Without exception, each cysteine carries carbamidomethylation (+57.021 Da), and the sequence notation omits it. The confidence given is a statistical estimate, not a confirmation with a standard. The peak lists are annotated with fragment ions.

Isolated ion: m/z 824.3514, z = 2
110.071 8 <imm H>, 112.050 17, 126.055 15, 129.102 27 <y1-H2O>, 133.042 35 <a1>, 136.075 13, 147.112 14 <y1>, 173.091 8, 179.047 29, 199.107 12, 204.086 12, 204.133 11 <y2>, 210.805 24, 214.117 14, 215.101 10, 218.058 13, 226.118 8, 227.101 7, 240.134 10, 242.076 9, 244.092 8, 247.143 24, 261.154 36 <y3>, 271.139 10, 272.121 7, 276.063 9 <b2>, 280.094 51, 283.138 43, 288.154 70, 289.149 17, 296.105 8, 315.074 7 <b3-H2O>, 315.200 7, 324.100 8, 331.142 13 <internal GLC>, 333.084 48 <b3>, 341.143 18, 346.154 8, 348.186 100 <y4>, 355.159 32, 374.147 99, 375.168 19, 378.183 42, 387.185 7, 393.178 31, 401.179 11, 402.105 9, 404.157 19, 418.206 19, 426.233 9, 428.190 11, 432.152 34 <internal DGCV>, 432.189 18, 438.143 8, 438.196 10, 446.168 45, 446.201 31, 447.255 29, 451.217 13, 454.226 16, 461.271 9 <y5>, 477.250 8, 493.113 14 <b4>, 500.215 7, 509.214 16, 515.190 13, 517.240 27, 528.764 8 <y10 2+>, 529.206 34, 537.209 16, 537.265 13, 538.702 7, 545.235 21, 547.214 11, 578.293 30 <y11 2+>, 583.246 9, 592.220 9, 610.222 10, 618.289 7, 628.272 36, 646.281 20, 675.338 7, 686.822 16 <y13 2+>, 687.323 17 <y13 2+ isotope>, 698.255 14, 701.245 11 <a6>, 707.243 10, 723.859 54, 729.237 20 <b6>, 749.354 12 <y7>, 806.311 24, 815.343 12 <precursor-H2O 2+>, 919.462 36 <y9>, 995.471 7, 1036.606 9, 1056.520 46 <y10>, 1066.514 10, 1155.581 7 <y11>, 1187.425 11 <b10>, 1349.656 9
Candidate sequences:
  CDGCVHGLCQISGGK (near certain, 99%)
Elemental formula: C64H106N22O23S3; Theoretical neutral mass: 1646.6963 Da; Precursor error: -4.9 ppm; Explained intensity: 30%; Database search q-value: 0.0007; From protein: Neurogenic locus notch homolog protein 1-like (LOC116300379, A0A6P8IF13); Order not fixed by the main ion series: C1-D2, G7-L8, C9-Q10

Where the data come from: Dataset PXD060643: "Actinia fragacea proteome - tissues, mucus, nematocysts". Derived from Actinia fragacea. Sample details: extract: SDT buffer protein extract, trypsin digest. Protease for the digest: trypsin. Acquisition: HCD on Q Exactive HF.